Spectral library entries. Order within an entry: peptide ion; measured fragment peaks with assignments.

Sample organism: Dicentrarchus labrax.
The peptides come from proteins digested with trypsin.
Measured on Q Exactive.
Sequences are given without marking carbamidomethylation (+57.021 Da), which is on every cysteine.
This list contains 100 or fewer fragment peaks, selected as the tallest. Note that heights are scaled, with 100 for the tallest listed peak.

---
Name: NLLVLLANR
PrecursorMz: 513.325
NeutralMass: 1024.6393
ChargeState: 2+
ms2:
  72.082: 13  # imm(V)
  84.045: 5
  84.081: 7
  86.097: 100  # imm(L/I)
  87.056: 2  # a1
  88.040: 8
  88.244: 1
  89.792: 1
  98.024: 1
  98.630: 1
  101.071: 5
  102.055: 3
  102.669: 1
  110.072: 6
  110.683: 1
  111.848: 1
  114.831: 1
  115.050: 1
  120.081: 31
  129.102: 9
  130.065: 4
  130.086: 3
  136.076: 11
  141.102: 3
  143.118: 18
  147.113: 6
  155.081: 6
  155.118: 10
  158.092: 3  # y1-NH3
  171.112: 3
  173.129: 3
  175.119: 11  # y1
  177.473: 1
  179.005: 2
  183.113: 10
  185.165: 13  # internal LV-CO
  196.768: 2
  197.142: 2
  199.180: 2  # internal LL-CO
  200.139: 75  # a2
  201.123: 2
  204.744: 2
  209.826: 1
  213.160: 9  # internal LV
  214.278: 2
  225.123: 1
  227.175: 4  # internal LL
  228.134: 35  # b2
  233.165: 10
  234.744: 2
  261.159: 5
  272.135: 4  # y2-NH3
  282.181: 6
  283.143: 2
  283.356: 2
  286.765: 2
  313.223: 2  # a3
  318.144: 3
  318.181: 2
  323.207: 4  # b3-H2O
  324.192: 3  # b3-NH3
  326.146: 2
  326.244: 4  # internal LLV
  341.218: 33  # b3
  343.175: 2  # y3-NH3
  360.199: 13  # y3
  363.114: 2
  393.277: 2
  440.286: 3  # b4
  456.256: 2  # y4-NH3
  473.283: 16  # y4
  532.324: 6
  538.206: 2
  546.278: 2
  553.802: 6
  586.367: 39  # y5
  603.200: 2
  624.112: 1
  661.361: 2
  668.409: 2  # y6-NH3
  685.435: 37  # y6
  787.083: 2
  798.520: 22  # y7
  921.580: 3
  1059.573: 2
Confidence: very high, 99%

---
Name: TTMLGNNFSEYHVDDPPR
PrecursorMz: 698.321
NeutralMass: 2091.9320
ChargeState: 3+
ms2:
  157.097: 7
  159.076: 1
  159.113: 5
  171.113: 1  # internal LG
  172.072: 2  # internal GN
  172.115: 4
  173.128: 5
  175.108: 10  # a2
  175.119: 15  # y1
  185.092: 16  # b2-H2O
  185.165: 1
  187.108: 2
  201.124: 3
  203.103: 11  # b2
  205.101: 1
  212.139: 1
  217.137: 10  # internal ML-CO
  219.081: 1
  229.093: 1  # internal NN
  234.124: 2
  245.132: 3  # internal ML
  255.145: 2  # y2-NH3
  269.088: 1
  271.112: 2
  272.171: 3  # y2
  273.159: 1
  286.115: 3  # internal GNN
  301.130: 1  # internal YH
  309.191: 3
  316.132: 13  # b3-H2O
  334.143: 3  # b3
  351.214: 5  # y3-H2O
  352.198: 3  # y3-NH3
  369.224: 100  # y3
  400.197: 2  # internal YHV
  447.229: 2  # b4
  467.189: 5  # internal HVDD
  484.252: 4  # y4
  501.393: 1
  599.281: 3  # y5
  630.252: 2
  634.717: 1
  726.323: 2
  797.359: 3
  823.864: 2  # y14++
  824.865: 2
  835.405: 5  # y7
  846.325: 3
  880.904: 2
  888.283: 1
  949.380: 2
  993.403: 2
  994.401: 3
  998.465: 7  # y8
  1097.529: 1
  1107.434: 2
  1127.508: 4  # y9
  1214.543: 6  # y10
  1221.478: 2
  1261.484: 4
  1262.471: 2
  1278.502: 11
  1361.615: 3  # y11
  1391.590: 3
  1392.593: 3
  1870.219: 1
Confidence: very high, 99%

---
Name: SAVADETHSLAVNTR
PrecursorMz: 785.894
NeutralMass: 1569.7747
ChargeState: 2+
ms2:
  110.681: 12
  111.629: 11
  126.131: 11
  129.102: 13
  131.082: 25  # a2
  148.915: 12
  152.284: 10
  159.076: 38  # b2
  166.063: 12
  171.349: 11
  171.560: 13
  175.119: 16  # y1
  190.307: 12
  196.769: 12
  213.123: 29
  258.145: 58  # b3
  329.181: 16  # b4
  390.209: 24  # y3
  444.208: 14  # b5
  477.270: 14
  489.277: 28  # y4
  536.691: 13
  545.258: 25
  560.314: 35  # y5
  601.191: 13
  673.400: 33  # y6
  706.861: 28  # y13++
  734.636: 15
  760.428: 100  # y7
  777.385: 22  # p-NH3++
  897.491: 98  # y8
  993.461: 19  # b10-H2O
  998.538: 52  # y9
  1127.582: 28  # y10
  1242.609: 40  # y11
  1313.638: 23  # y12
  1314.648: 23  # y12 iso1
  1409.436: 14
Confidence: very high, 99%